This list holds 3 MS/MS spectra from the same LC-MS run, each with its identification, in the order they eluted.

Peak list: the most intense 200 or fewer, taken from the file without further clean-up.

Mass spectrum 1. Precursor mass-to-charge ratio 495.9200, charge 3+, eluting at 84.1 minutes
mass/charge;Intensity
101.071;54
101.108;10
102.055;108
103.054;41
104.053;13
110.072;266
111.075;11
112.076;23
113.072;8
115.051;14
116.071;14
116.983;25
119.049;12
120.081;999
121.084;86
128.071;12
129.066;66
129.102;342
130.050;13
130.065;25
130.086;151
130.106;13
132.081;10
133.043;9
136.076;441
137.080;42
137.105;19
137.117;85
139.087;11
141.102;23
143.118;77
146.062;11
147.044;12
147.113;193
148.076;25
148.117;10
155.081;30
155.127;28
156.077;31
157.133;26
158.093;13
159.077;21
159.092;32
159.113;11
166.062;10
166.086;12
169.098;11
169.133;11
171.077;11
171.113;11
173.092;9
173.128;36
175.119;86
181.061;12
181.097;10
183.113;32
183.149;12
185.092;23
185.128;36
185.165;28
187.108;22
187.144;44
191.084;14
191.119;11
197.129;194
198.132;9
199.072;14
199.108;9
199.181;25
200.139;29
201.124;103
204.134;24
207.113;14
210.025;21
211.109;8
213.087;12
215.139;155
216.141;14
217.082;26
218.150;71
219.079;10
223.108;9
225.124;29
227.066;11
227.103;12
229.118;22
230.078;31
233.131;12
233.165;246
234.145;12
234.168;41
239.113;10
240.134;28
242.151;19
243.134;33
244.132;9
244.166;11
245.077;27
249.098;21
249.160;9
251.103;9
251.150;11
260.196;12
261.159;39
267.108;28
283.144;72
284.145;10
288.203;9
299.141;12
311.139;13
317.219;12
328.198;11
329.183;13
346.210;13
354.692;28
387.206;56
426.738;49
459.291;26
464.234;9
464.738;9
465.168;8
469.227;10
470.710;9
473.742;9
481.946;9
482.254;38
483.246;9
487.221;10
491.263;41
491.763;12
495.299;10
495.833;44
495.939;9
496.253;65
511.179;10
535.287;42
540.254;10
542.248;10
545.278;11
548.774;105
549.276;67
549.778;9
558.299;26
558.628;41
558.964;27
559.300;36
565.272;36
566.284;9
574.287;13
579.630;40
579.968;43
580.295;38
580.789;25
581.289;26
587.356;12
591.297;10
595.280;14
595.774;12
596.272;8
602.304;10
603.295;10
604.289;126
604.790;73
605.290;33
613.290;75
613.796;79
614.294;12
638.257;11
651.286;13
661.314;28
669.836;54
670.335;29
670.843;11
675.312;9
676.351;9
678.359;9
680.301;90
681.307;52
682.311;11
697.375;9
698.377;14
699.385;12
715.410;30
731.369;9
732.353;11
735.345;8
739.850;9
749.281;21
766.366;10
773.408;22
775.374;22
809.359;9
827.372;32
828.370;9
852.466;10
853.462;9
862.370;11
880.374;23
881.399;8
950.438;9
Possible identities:
* FLEN[Deamidated]EHQQLQAK | 0.99
Intensity explained: 54%; Protein: TRAF3-interacting JNK-activating modulator (TRAF3IP3, Q9Y228); Measured neutral mass: 1484.738 Da
Fragment ions: 147.113 = y1 +K | 218.150 = y2 +A | 346.210 = y3 +Q | 459.291 = y4 +L | 587.356 = y5 +Q | 715.410 = y6 +Q | 852.466 = y7 +H | 426.738 = y7(2+) | 491.263 = y8(2+) +E | 548.774 = y9(2+) +N[Deamidated] | 613.290 = y10(2+) +E | 669.836 = y11(2+) +L | 261.159 = b2 +FL | 129.102 = y1-H2O | 130.086 = y1-NH3 | 200.139 = y2-H2O | 201.124 = y2-NH3 | 328.198 = y3-H2O | 329.183 = y3-NH3 | 698.377 = y6-NH3 | 482.254 = y8-H2O(2+) | 540.254 = y9-NH3(2+) | 604.289 = y10-H2O(2+) | 487.221 = b4-H2O | 661.314 = b11-H2O(2+) | 233.165 = a2 | 215.139 = internal LE-CO | 217.082 = internal EN[Deamidated]-CO | 225.124 = internal LE-H2O | 227.066 = internal EN[Deamidated]-H2O | 239.113 = internal EH-CO | 242.151 = internal QL | 243.134 = internal LE | 245.077 = internal EN[Deamidated] | 249.098 = internal EH-H2O | 267.108 = internal EH | 511.179 = internal EN[Deamidated]EH | 101.071 = immonium Q | 101.108 = immonium K | 102.055 = immonium E | 110.072 = immonium H | 120.081 = immonium F | 111.075 = immonium H+i | 121.084 = immonium F+i | 148.117 = y1+i | 216.141 = internal LE-CO+i | 234.168 = a2+i | 491.763 = y8(2+)+i | 549.276 = y9(2+)+i | 549.778 = y9(2+)+2i | 604.790 = y10-H2O(2+)+i | 605.290 = y10-H2O(2+)+2i | 613.796 = y10(2+)+i | 614.294 = y10(2+)+2i | 670.335 = y11(2+)+i | 699.385 = y6-NH3+i | 853.462 = y7+i

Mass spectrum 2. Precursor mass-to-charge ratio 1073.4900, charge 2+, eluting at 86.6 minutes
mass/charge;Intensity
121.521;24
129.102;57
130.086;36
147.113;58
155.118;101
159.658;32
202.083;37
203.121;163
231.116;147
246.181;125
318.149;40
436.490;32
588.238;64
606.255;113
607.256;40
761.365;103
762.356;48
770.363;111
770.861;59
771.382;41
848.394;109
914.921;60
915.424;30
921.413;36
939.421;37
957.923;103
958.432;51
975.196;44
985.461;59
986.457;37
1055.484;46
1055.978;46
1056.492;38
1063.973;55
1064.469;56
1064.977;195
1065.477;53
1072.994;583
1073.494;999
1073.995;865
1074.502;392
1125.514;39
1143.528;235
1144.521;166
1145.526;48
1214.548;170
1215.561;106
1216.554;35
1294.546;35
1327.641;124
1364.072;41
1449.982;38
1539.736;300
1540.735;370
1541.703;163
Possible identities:
* VMSSSNPDLAGTHSAADEEVK with an M+1 precursor | 0.90
Intensity explained: 84%; Protein: Dedicator of cytokinesis protein 8 (DOCK8, Q8NF50); Measured neutral mass: 2144.965 Da (M+1 peak)
Fragment ions: 147.113 = y1 +K | 246.181 = y2 +V | 761.365 = y7 | 848.394 = y8 +S | 985.461 = y9 +H | 1143.528 = y11 +GT | 1214.548 = y12 +A | 1327.641 = y13 +L | 1539.736 = y15 +PD | 770.363 = y15(2+) | 957.923 = y19(2+) | 231.116 = b2 +VM | 318.149 = b3 +S | 606.255 = b6 +SSN | 129.102 = y1-H2O | 130.086 = y1-NH3 | 1125.514 = y11-H2O | 588.238 = b6-H2O | 203.121 = a2 | 1063.973 = precursor-H2O(2+) | 1072.994 = precursor(2+) | 202.083 = internal SN | 607.256 = b6+i | 770.861 = y15(2+)+i | 958.432 = y19(2+)+i | 986.457 = y9+i | 1064.469 = precursor-H2O(2+)+i | 1073.494 = precursor(2+)+i | 1073.995 = precursor(2+)+2i | 1074.502 = precursor(2+)+3i | 1144.521 = y11+i | 1145.526 = y11+2i | 1215.561 = y12+i | 1540.735 = y15+i

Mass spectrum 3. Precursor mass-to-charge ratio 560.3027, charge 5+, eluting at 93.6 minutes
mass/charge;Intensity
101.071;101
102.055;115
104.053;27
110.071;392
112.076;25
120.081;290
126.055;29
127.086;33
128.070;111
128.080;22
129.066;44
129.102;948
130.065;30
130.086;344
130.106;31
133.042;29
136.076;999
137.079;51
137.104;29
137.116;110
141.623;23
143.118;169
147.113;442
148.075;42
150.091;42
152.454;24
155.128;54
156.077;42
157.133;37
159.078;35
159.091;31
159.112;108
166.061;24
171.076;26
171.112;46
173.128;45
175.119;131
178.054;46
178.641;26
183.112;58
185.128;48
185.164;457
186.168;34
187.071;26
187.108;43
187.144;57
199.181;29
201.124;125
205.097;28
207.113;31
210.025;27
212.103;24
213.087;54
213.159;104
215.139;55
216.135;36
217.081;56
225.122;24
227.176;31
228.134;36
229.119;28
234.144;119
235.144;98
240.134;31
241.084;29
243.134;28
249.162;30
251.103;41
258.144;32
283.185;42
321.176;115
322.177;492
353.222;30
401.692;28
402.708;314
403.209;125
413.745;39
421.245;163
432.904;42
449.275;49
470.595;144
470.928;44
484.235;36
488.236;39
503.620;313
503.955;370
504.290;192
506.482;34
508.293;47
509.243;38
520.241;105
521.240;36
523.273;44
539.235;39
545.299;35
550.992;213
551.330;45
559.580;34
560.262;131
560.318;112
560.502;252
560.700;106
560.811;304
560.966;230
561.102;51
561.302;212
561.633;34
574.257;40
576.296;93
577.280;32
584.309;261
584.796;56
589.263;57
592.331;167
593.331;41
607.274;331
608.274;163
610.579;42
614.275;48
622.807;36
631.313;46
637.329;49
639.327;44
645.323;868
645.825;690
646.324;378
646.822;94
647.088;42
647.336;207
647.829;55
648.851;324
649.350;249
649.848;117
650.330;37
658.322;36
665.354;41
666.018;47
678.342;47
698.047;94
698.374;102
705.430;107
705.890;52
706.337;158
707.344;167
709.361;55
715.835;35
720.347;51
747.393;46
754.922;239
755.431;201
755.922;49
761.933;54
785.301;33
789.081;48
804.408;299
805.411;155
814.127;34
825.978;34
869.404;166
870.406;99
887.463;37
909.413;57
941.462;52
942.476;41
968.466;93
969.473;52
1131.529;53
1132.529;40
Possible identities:
* [Acetyl]-KESYSVYVYKVLKQVHPDTGISSK | 0.98
Intensity explained: 55%; Measured neutral mass: 2796.477 Da
Fragment ions: 147.113 = y1 +K | 234.144 = y2 +S | 321.176 = y3 +S | 592.331 = y6 +TGI | 804.408 = y8 +PD | 402.708 = y8(2+) | 941.462 = y9 +H | 584.796 = y11(2+) +QV | 648.851 = y12(2+) +K | 432.904 = y12(3+) | 470.595 = y13(3+) +L | 754.922 = y14(2+) +V | 503.620 = y14(3+) | 171.112 = b1 +[Acetyl]-K | 645.323 = b10(2+) | 665.354 = b16(3+) | 129.102 = y1-H2O | 130.086 = y1-NH3 | 216.135 = y2-H2O | 143.118 = a1 | 159.078 = internal TG | 159.112 = internal SV-CO | 173.128 = internal IS-CO | 183.112 = internal IS-H2O | 185.164 = internal VL-CO | 187.108 = internal SV | 201.124 = internal IS | 213.087 = internal PD | 213.159 = internal VL | 217.081 = internal ES | 228.134 = internal QV | 240.134 = internal GIS-H2O | 251.103 = internal SY | 258.144 = internal GIS | 101.071 = immonium Q | 102.055 = immonium E | 110.071 = immonium H | 136.076 = immonium Y | 130.106 = y1-H2O+i | 137.079 = immonium Y+i | 186.168 = internal VL-CO+i | 403.209 = y8(2+)+i | 470.928 = y13(3+)+i | 503.955 = y14(3+)+i | 504.290 = y14(3+)+2i | 593.331 = y6+i | 645.825 = b10(2+)+i | 646.324 = b10(2+)+2i | 646.822 = b10(2+)+3i | 649.350 = y12(2+)+i | 649.848 = y12(2+)+2i | 805.411 = y8+i

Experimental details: Organism(s): Homo sapiens. The protein sample was treated with trypsin for digestion. The fragments were produced by HCD.